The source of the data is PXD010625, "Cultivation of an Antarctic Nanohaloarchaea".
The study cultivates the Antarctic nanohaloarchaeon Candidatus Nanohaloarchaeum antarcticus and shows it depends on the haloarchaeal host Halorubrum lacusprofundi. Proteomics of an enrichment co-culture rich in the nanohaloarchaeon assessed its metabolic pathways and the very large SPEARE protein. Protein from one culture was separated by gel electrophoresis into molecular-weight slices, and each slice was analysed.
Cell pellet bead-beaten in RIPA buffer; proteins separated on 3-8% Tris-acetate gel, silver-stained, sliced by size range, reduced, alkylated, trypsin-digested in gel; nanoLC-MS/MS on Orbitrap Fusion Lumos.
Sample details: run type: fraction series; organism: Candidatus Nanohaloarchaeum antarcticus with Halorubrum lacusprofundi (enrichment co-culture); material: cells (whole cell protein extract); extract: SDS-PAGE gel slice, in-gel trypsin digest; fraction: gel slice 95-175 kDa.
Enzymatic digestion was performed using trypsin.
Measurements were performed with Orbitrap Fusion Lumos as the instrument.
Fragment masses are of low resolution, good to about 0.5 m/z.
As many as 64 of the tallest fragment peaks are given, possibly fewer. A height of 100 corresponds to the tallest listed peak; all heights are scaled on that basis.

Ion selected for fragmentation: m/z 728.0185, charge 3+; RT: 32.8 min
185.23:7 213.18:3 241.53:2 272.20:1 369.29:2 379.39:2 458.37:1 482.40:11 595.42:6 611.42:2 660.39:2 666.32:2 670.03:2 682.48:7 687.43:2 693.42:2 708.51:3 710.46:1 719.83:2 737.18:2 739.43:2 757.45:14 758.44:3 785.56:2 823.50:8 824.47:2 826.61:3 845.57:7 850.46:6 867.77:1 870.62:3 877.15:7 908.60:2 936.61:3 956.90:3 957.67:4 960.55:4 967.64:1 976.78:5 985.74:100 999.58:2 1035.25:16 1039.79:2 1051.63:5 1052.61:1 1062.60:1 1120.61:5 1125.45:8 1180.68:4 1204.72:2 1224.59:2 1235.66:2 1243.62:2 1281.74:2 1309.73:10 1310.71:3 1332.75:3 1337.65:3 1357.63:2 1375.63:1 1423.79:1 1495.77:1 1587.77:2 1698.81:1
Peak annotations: 272.20 y2, 482.40 y4, 595.42 y5, 682.48 y6, 845.57 y7, 960.55 y8, 1120.61 y9, 1235.66 y10, 1332.75 y11, 1495.77 y12, 826.61 y13^2+, 877.15 y14^2+, 956.90 y15^2+, 985.74 y16^2+, 1035.25 y17^2+, 213.18 b2, 687.43 b6, 850.46 b7, 1062.60 b9, 1337.65 b11, 1587.77 b13, 185.23 a2
Proposed peptides:
* LVGC(cam)TRYPDC(cam)DYSLPLPR - 99%
Modifications: carbamidomethylation on C4 and carbamidomethylation on C10 | Formula: C95H148N26O29S2 | Monoisotopic mass: 2181.0347 Da | Precursor error: -0.5 ppm | Bonds covered: 15 of 17 | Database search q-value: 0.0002 | Observed mass: 2181.034 Da